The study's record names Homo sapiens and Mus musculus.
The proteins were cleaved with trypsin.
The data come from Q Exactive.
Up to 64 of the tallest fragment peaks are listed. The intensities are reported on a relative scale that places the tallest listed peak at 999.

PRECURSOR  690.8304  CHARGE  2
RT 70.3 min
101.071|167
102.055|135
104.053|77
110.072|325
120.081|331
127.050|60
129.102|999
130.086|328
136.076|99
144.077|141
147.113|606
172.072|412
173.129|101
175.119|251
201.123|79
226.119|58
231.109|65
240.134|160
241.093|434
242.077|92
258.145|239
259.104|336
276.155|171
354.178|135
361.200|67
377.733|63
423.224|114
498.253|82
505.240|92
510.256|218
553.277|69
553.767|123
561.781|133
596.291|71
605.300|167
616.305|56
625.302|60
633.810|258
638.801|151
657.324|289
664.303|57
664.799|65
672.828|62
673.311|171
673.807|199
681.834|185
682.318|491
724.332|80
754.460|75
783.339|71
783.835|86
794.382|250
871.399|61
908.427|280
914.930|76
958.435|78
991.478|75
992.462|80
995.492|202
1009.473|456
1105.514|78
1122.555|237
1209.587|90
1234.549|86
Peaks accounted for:
* 147.113 = y1 +K
* 276.155 = y2 +E
* 423.224 = y3 +F
* 510.256 = y4 +S
* 657.324 = y5 +F
* 794.382 = y6 +H
* 908.427 = y7 +N
* 1009.473 = y8 +T
* 505.240 = y8 2+
* 1122.555 = y9 +L
* 561.781 = y9 2+
* 1209.587 = y10 +S
* 605.300 = y10 2+
* 633.810 = y11 2+ +G
* 172.072 = b2 +NG
* 259.104 = b3 +S
* 724.332 = b7
* 871.399 = b8 +F
* 958.435 = b9 +S
* 1105.514 = b10 +F
* 1234.549 = b11 +E
* 129.102 = y1-H2O
* 130.086 = y1-NH3
* 258.145 = y2-H2O
* 596.291 = y10-H2O 2+
* 625.302 = y11-NH3 2+
* 241.093 = b3-H2O
* 242.077 = b3-NH3
* 354.178 = b4-H2O
* 144.077 = a2
* 231.109 = a3
* 682.318 = parent-NH3 2+
* 173.129 = int(SL-CO)
* 201.123 = int(SL)
* 102.055 = immonium E
* 110.072 = immonium H
* 120.081 = immonium F
Best candidate: NGSLTNHFSFEK (0.99)
Modifications: none
Molecular formula: C61H89N17O20
Backbone bonds with an ion: 11 of 11
Species: Homo sapiens
Residues the ladder does not order: none